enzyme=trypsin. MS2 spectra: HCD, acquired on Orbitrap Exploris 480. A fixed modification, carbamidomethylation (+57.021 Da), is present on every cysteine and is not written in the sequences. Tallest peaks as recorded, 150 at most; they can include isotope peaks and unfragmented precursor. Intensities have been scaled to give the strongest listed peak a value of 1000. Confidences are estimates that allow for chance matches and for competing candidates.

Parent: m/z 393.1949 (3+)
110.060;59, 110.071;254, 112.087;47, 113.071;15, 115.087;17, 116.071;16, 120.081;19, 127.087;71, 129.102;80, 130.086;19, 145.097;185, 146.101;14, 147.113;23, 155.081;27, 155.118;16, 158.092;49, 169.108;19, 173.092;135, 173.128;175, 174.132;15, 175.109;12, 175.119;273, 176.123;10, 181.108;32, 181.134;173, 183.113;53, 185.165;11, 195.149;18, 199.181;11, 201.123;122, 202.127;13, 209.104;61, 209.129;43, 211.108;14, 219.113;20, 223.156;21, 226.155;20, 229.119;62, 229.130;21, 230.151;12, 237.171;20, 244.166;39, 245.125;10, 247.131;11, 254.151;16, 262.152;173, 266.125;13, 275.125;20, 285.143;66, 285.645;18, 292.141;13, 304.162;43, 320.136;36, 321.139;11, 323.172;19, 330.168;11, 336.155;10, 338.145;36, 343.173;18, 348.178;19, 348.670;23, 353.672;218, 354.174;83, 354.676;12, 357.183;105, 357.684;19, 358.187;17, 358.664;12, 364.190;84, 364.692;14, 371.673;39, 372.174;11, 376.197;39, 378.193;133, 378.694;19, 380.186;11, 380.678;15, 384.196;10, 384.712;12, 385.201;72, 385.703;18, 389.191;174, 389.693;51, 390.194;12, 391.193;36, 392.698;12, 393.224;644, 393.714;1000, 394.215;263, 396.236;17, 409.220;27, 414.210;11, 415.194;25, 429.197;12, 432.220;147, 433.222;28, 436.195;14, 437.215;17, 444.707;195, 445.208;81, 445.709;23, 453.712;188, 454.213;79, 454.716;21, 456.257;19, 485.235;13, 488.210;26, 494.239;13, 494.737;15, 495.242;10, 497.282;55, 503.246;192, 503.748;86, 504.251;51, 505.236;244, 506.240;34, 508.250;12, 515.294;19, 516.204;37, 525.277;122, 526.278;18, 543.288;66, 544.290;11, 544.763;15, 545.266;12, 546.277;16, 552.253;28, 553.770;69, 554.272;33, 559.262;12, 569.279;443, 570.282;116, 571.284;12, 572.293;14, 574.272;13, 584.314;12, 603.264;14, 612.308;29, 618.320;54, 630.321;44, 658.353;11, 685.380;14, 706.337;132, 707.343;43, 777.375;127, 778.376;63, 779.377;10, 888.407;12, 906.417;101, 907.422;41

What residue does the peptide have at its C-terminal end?
R, that is, arginine.

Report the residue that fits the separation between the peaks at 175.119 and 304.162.
The spacing comes out at 129.043. That corresponds to glutamate (E), residue mass 129.043.

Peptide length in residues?
10 amino acid residues.

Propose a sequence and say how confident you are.
ATVEAHHQER
How sure: 0.99
Also possible: none found

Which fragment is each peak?
y(1) 175.119 | y(2) 304.162 | y(3) 432.220 | y(4) 569.279 | y(4)++ 285.143 | y(5) 706.337 | y(5)++ 353.672 | y(6) 777.375 | y(6)++ 389.191 | y(7) 906.417 | y(7)++ 453.712 | y(8)++ 503.246 | y(9)++ 553.770 | b(2) 173.092 | y(1)-NH3 158.092 | y(3)-H2O 414.210 | y(3)-NH3 415.194 | y(4)-NH3 552.253 | y(6)-H2O++ 380.186 | y(6)-NH3++ 380.678 | y(7)-H2O 888.407 | y(7)-H2O++ 444.707 | y(8)-H2O++ 494.239 | y(8)-NH3++ 494.737 | y(9)-H2O++ 544.763 | b(2)-H2O 155.081 | b(3)-H2O 254.151 | b(8)-NH3++ 429.197 | a(2) 145.097 | a(3) 244.166 | int TV-CO 173.128 | int AH-CO 181.108 | int TV-H2O 183.113 | int TV 201.123 | int AH 209.104 | int VE-H2O 211.108 | int VE 229.119 | int HH-CO 247.131 | int HQ 266.125 | int HH 275.125 | int EAH-H2O 320.136 | int TVE 330.168 | int EAH 338.145 | int VEAH 437.215 | immonium H 110.071 | immonium R-NH3 112.087 | a(2) iso1 146.101 | int TV-CO iso1 174.132 | y(1) iso1 176.123 | int TV iso1 202.127 | y(4)++ iso1 285.645 | int EAH-H2O iso1 321.139 | y(5)++ iso1 354.174 | y(5)++ iso2 354.676 | y(6)++ iso1 389.693 | y(6)++ iso2 390.194 | y(3) iso1 433.222 | y(7)-H2O++ iso1 445.208 | y(7)-H2O++ iso2 445.709 | y(7)++ iso1 454.213 | y(7)++ iso2 454.716 | y(8)-NH3++ iso1 495.242 | y(8)++ iso1 503.748 | y(8)++ iso2 504.251 | y(9)-H2O++ iso1 545.266 | y(9)++ iso1 554.272 | y(4) iso1 570.282 | y(4) iso2 571.284 | y(5) iso1 707.343 | y(6) iso1 778.376 | y(6) iso2 779.377 | y(7) iso1 907.422

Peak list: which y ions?
y1, y2, y3, y4, y5, y6, y7, y8 and y9.

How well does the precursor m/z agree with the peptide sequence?
The error is -0.6 ppm relative to the theoretical m/z of 393.1951.

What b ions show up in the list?
b2.

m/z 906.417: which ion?
Peak m/z 906.417 -> y(7): the last 7 residues (EAHHQER), charge 1+.